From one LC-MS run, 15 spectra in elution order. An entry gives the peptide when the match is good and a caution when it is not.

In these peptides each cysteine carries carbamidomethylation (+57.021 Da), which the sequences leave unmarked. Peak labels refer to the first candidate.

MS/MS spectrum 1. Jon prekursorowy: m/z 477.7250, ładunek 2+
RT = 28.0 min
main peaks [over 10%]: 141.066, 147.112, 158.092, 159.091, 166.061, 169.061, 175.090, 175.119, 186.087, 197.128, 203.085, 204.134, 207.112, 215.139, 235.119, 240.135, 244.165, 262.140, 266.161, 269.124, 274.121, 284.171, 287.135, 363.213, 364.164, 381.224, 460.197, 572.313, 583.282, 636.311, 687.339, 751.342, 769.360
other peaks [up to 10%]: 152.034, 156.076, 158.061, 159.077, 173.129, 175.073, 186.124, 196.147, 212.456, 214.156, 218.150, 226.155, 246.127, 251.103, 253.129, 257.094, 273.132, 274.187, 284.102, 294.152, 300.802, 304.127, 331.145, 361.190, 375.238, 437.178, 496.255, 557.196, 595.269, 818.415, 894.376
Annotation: 147.112 y1, 284.171 y2, 381.224 y3, 496.255 y4, 583.282 y5, 769.360 y6, 186.087 b2, 266.161 y2-H2O, 363.213 y3-H2O, 169.061 b2-NH3, 557.196 b5-NH3, 158.092 a2, 437.178 int. SDPH, 159.091 imm. W
Rank 1: ANWSDPHK, confident
Formula: C42H59N13O13 | Explained intensity: 38% | Taxon: Rattus norvegicus | Residues whose order the peaks leave open: A1-N2

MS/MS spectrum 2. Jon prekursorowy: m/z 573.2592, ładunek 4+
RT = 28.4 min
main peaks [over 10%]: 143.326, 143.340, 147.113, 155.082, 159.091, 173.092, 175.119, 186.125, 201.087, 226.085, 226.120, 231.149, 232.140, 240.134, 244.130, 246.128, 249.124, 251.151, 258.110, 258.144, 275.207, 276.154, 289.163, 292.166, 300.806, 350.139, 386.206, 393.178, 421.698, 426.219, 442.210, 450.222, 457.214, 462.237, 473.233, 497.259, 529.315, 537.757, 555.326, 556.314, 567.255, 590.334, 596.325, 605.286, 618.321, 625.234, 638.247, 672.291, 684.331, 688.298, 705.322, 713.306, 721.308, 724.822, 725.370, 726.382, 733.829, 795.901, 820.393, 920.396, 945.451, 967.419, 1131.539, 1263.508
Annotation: 147.113 y1, 275.207 y2, 618.321 y5, 450.222 y8 2+, 724.822 y13 2+, 567.255 y15 3+, 672.291 y18 3+, 721.308 y19 3+, 462.237 b4, 705.322 b6, 421.698 b7 2+, 457.214 b8 2+, 244.130 y4-NH3 2+, 688.298 b6-NH3
Rank 1: KFGEENHAFESDGSHNNDKK, confident
Formula: C96H140N30O36 | Explained intensity: 23% | Residues whose order the peaks leave open: G3-E4, F9-D12, G13-H15, N16-D18

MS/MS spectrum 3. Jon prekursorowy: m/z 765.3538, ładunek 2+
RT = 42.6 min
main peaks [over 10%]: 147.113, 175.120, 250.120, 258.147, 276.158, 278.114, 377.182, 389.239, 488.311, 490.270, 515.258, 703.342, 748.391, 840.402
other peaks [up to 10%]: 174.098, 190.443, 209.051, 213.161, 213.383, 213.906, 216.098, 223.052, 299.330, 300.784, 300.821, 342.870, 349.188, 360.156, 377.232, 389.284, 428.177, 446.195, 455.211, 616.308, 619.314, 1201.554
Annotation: 175.120 y1, 515.258 y5, 616.308 y6, 703.342 y7, 840.402 y8, 216.098 b2, 446.195 b4, 428.177 b4-H2O
Rank 1: SQTEMLHSTPAGDR, confident
Formula: C61H100N20O24S | Explained intensity: 16% | Taxon: Rattus norvegicus | Residues whose order the peaks leave open: S1-Q2, T3-E4, M5-L6, P10-D13

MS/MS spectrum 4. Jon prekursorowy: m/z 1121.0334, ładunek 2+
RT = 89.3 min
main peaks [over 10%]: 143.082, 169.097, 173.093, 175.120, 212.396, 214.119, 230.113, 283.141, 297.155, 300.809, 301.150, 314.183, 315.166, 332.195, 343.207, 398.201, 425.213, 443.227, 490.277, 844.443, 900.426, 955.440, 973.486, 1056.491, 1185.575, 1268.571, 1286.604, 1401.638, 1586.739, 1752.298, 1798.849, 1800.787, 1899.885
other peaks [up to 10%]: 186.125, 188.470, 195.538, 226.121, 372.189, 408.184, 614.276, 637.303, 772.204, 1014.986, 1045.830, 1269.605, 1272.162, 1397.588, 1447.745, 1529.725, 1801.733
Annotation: 175.120 y1, 343.207 y3, 490.277 y4, 844.443 y7, 973.486 y8, 1185.575 y10, 1286.604 y11, 1401.638 y12, 1529.725 y13, 1586.739 y14, 1798.849 y16, 143.082 b2, 214.119 b3, 315.166 b4, 443.227 b5, 955.440 b10, 1056.491 b11, 1268.571 b13, 1269.605 y11-NH3, 297.155 b4-H2O, 425.213 b5-H2O, 637.303 b7-H2O, 186.125 a3, 169.097 int. PA, 173.093 int. AT, 230.113 int. TQ, 283.141 int. ATQ-H2O, 301.150 int. ATQ, 372.189 int. AATQ, 398.201 int. ATQP, 614.276 int. PDGKDT
Rank 1: AAATQPDGKDTPDEPWAFPAR, confident
Formula: C99H145N27O33 | Explained intensity: 81% | Taxon: Rattus norvegicus | Residues whose order the peaks leave open: P6-D7, P12-D13, P15-A17, P19-A20

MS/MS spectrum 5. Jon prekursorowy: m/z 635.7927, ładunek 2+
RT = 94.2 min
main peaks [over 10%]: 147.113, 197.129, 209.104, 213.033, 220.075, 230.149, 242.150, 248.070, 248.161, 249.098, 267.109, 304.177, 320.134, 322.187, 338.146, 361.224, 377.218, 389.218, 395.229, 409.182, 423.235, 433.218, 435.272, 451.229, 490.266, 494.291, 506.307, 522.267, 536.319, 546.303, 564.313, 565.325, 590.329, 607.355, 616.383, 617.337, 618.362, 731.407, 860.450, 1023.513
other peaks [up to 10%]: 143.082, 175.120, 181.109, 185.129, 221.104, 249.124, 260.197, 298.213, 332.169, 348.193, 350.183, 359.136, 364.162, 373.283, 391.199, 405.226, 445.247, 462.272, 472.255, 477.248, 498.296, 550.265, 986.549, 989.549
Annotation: 147.113 y1, 260.197 y2, 373.283 y3, 616.383 y5, 731.407 y6, 860.450 y7, 1023.513 y8, 248.070 b2, 220.075 a2
Rank 1: SCYEDGWLIK, probable
Formula: C57H83N13O18S | Explained intensity: 11% | Residues whose order the peaks leave open: S1-C2, G6-W7

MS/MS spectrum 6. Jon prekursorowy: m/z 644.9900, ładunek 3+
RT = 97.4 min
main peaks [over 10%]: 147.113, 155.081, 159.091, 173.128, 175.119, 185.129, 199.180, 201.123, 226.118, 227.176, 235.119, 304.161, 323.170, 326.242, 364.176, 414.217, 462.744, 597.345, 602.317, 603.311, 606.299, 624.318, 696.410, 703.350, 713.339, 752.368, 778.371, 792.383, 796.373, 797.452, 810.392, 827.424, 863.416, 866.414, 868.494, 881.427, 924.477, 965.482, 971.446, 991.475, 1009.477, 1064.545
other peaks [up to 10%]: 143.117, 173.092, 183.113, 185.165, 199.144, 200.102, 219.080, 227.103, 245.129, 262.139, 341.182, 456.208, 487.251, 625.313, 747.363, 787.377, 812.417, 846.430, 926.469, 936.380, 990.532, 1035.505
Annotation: 147.113 y1, 262.139 y2, 602.317 y6, 827.424 y8, 414.217 y8 2+, 924.477 y9, 462.744 y9 2+, 235.119 b2, 624.318 b5, 810.392 b6, 881.427 b7, 1009.477 b8, 487.251 y5-H2O, 713.339 y7-NH3, 1035.505 y10-NH3, 364.176 b3-H2O, 606.299 b5-H2O, 792.383 b6-H2O, 863.416 b7-H2O, 991.475 b8-H2O, 778.371 b14-NH3 2+, 200.102 int. AQ, 226.118 int. QP, 245.129 int. PF, 323.170 int. QPP, 341.182 int. PSGV, 456.208 int. PSGVD, 159.091 imm. W
Rank 1: HPFIEWAQPPQPSGVDK, confident
Formula: C90H129N23O25 | Explained intensity: 54% | Taxon: Rattus norvegicus | Residues whose order the peaks leave open: H1-P2, F3-E5, P10-Q11, P12-V15

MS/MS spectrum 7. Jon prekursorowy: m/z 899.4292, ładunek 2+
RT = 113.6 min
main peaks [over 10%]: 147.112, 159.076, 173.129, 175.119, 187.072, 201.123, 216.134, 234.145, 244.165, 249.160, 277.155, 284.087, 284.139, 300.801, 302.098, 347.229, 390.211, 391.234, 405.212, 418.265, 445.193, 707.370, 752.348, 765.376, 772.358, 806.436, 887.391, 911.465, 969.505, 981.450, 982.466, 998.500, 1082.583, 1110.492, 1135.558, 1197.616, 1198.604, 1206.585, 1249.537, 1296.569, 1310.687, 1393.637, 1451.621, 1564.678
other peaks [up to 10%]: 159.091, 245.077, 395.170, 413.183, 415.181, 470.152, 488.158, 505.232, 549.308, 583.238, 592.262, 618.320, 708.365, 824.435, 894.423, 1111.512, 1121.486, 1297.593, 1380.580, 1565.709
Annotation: 147.112 y1, 234.145 y2, 347.229 y3, 418.265 y4, 549.308 y5, 824.435 y7, 911.465 y8, 998.500 y9, 1135.558 y10, 1206.585 y11, 201.123 b2, 445.193 b4, 592.262 b5, 887.391 b8, 1121.486 b10, 1249.537 b11, 1380.580 b12, 1451.621 b13, 216.134 y2-H2O, 173.129 a2, 505.232 int. IEDF
Rank 1: SIEDFAHSSFQMALSK, confident
Formula: C79H120N20O26S | Explained intensity: 35% | Residues whose order the peaks leave open: S1-I2, E3-D4

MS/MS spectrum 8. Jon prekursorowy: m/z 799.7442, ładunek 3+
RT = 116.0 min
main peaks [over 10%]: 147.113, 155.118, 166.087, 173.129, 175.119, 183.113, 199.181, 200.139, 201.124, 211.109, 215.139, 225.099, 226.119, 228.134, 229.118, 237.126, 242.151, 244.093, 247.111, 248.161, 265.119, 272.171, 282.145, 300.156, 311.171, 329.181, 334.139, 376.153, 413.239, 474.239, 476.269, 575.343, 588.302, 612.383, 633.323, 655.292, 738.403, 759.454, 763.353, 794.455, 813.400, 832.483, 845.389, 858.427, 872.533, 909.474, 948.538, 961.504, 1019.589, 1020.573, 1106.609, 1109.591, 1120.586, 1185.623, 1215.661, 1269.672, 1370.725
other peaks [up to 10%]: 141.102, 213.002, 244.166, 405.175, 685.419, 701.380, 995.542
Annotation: 175.119 y1, 272.171 y2, 612.383 y5, 759.454 y6, 872.533 y7, 1215.661 y10, 655.292 b5, 763.353 b13 2+, 995.542 y17-H2O 2+
Rank 1: (+42.01)-MESHKPSTNKDDLIFNIIPR, probable
Formula: C105H169N29O33S | Explained intensity: 11% | Residues whose order the peaks leave open: M1-K5, P6-K10, D11-L13, N16-I18

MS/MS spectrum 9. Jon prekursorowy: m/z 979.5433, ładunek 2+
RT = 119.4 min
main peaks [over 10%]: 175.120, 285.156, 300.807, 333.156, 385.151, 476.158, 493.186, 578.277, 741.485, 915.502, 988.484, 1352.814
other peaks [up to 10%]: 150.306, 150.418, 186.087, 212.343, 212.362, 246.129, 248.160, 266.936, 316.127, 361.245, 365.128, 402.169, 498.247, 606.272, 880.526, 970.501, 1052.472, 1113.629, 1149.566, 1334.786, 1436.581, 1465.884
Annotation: 248.160 y2, 361.245 y3, 741.485 y7, 1352.814 y13, 1465.884 y14, 915.502 y17 2+, 186.087 b2, 333.156 b3, 493.186 b4, 606.272 b5, 1334.786 y13-H2O, 316.127 b3-NH3, 476.158 b4-NH3, 578.277 a5, 365.128 int. GFC
Rank 1: QGFCIPVETGKPGLLLTK, probable
Formula: C89H148N22O25S | Explained intensity: 62% | Taxon: Rattus norvegicus | Residues whose order the peaks leave open: P6-K11, P12-L15, T17-K18

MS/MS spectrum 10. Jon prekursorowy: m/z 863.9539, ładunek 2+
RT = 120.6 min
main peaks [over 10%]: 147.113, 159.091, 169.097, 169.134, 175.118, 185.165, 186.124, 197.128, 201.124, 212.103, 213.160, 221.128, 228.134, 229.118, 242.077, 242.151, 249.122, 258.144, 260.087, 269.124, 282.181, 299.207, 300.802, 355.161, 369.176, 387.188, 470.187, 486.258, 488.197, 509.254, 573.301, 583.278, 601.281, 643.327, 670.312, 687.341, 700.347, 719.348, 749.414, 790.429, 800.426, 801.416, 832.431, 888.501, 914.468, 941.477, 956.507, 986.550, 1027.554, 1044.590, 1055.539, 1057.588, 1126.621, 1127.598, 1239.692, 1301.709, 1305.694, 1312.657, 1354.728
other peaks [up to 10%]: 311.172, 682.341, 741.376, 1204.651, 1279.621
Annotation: 147.113 y1, 687.341 y6, 800.426 y7, 914.468 y8, 1027.554 y9, 1126.621 y10, 1239.692 y11, 1354.728 y12, 260.087 b3, 488.197 b5, 601.281 b6, 700.347 b7, 670.312 y6-NH3, 242.077 b3-H2O, 355.161 b4-H2O, 470.187 b5-H2O, 682.341 b7-H2O, 258.144 int. GSI
Rank 1: DGSIDLVINLPNNNTK, confident
Formula: C73H123N21O27 | Explained intensity: 36% | Taxon: Rattus norvegicus | Residues whose order the peaks leave open: D1-S3, P11-T15

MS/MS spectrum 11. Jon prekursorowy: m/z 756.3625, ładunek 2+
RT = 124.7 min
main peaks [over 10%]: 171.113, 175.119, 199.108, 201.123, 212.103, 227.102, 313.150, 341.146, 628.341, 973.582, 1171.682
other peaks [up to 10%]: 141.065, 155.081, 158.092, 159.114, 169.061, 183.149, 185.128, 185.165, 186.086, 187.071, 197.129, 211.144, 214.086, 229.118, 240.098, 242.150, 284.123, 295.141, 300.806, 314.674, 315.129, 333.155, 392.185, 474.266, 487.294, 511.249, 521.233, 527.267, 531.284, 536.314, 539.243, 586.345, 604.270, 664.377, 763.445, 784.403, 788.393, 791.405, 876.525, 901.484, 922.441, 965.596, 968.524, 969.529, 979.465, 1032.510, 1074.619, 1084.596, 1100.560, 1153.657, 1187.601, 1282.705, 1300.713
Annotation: 604.270 y5, 788.393 y7, 901.484 y8, 1032.510 y9, 186.086 b2, 333.155 b3, 169.061 b2-NH3, 158.092 a2
Rank 1: NAFM(+15.99)MIALPNMDK, likely; NAFMM(+15.99)IALPNMDK, unlikely
Positional isomers that this scan does not fully resolve.
Taxon: Rattus norvegicus
Probable second peptide in the scan: GGPEPTPLVQTFLR/2 at m/z 756.42, with 175.119 y1, 212.103 b3, 341.146 b4, 536.314 y4, 539.243 b6, 664.377 y5, 763.445 y6, 876.525 y7, 973.582 y8, 1074.619 y9, 1171.682 y10, 1300.713 y11

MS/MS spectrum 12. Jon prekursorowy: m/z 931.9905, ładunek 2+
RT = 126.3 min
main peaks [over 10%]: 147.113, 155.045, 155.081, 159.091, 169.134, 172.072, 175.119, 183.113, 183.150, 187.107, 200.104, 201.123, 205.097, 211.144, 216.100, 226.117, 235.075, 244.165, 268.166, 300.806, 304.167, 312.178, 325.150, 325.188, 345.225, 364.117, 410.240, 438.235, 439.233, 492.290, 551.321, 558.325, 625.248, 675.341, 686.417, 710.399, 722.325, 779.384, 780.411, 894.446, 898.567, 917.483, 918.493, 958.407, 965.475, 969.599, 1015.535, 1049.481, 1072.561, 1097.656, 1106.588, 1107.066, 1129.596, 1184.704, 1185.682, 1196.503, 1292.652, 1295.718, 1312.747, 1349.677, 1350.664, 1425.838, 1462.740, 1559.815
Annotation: 175.119 y1, 345.225 y3, 492.290 y4, 710.399 y6, 918.493 y8, 1015.535 y9, 1072.561 y10, 1129.596 y11, 1292.652 y12, 1349.677 y13, 675.341 y13 2+, 1559.815 y15, 780.411 y15 2+, 205.097 b2, 304.167 b3, 268.166 int. PLG
Rank 1: FGVPLGYGGPHAAFFAVR, confident
Formula: C91H127N23O20 | Explained intensity: 32% | Residues whose order the peaks leave open: F1-G2, P4-L5, H11-A12, A13-F14, A16-V17

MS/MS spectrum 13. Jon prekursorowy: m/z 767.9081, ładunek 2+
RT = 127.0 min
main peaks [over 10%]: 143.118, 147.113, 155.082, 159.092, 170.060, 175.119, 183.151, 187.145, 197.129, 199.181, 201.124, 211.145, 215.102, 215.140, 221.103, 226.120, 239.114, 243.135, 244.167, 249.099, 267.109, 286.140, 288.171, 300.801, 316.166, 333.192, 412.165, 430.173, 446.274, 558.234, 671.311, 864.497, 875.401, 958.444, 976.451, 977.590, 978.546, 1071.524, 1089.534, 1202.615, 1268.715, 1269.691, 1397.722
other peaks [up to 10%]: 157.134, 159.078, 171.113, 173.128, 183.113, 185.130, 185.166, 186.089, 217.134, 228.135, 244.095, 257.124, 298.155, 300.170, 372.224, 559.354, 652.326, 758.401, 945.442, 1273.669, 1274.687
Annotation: 147.113 y1, 333.192 y2, 446.274 y3, 559.354 y4, 864.497 y7, 977.590 y8, 1268.715 y10, 1397.722 y11, 267.109 b2, 430.173 b3, 558.234 b4, 671.311 b5, 875.401 b7, 976.451 b8, 1089.534 b9, 1202.615 b10, 316.166 y2-NH3, 249.099 b2-H2O, 412.165 b3-H2O, 958.444 b8-H2O, 1071.524 b9-H2O, 239.114 a2, 143.118 int. LG-CO, 171.113 int. LG, 187.145 int. TL-CO, 197.129 int. TL-H2O, 215.140 int. TL, 300.170 int. IW, 159.092 imm. W
Rank 1: HEYQLGFTLIWK, confident
Formula: C75H107N17O18 | Explained intensity: 67% | Residues whose order the peaks leave open: G6-F7

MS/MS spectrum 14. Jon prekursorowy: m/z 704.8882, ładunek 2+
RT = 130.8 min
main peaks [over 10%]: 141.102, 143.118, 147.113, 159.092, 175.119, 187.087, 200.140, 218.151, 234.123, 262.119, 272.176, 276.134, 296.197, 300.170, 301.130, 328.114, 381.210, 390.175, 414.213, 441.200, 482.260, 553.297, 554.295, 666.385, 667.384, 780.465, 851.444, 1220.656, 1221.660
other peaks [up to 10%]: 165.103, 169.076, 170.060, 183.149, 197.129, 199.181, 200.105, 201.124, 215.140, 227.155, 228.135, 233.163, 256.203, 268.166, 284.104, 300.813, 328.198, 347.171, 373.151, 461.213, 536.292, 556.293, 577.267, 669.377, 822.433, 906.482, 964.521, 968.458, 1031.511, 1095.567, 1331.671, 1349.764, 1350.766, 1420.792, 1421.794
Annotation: 147.113 y1, 851.444 y7, 964.521 y8, 1095.567 y9, 215.140 b2, 197.129 b2-H2O, 296.197 b3-H2O, 159.092 imm. W
Rank 1: LTVMLGGYWLQK, probable
Formula: C67H105N15O16S | Explained intensity: 14% | Taxon: Rattus norvegicus | Residues whose order the peaks leave open: L1-T2, G6-Q11

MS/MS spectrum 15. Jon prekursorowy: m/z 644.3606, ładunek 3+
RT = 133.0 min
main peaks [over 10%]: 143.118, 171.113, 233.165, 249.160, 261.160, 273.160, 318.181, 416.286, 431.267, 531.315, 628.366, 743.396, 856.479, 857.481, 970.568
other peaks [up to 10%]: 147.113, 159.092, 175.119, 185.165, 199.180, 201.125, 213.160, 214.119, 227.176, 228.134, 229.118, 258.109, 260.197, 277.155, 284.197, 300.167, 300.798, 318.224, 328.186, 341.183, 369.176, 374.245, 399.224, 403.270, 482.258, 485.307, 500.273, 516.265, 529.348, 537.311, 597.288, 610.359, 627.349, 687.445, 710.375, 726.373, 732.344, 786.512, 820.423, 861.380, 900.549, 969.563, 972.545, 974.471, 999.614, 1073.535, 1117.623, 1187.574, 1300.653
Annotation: 147.113 y1, 260.197 y2, 687.445 y7, 786.512 y8, 900.549 y9, 999.614 y10, 732.344 b7
Rank 1: TM(+15.99)IQQGGSIVNVGSIIGLK, probable
Formula: C83H147N23O27S | Explained intensity: 6% | Taxon: Rattus norvegicus | Residues whose order the peaks leave open: T1-G7, S8-I9, G13-G17
Probable second peptide in the scan: YLQEVINVLETDGHFR/3 at m/z 645.00, with 175.119 y1, 277.155 b2, 516.265 y4, 861.380 y7, 974.471 y8, 1073.535 y9, 1187.574 y10

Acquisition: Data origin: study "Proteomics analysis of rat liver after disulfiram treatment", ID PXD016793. Sampled organism(s): Rattus norvegicus. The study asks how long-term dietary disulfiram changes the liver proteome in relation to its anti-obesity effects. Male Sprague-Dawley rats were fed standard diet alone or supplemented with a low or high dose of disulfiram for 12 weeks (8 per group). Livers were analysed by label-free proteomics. Sample conditions: strain: Sprague-Dawley; material: liver; treatment: none (standard diet alone); dose: 0 mg/kg body weight; medium: standard diet; time: 12 weeks. The digestion used trypsin. Fragmentation by HCD; spectra measured on Q Exactive.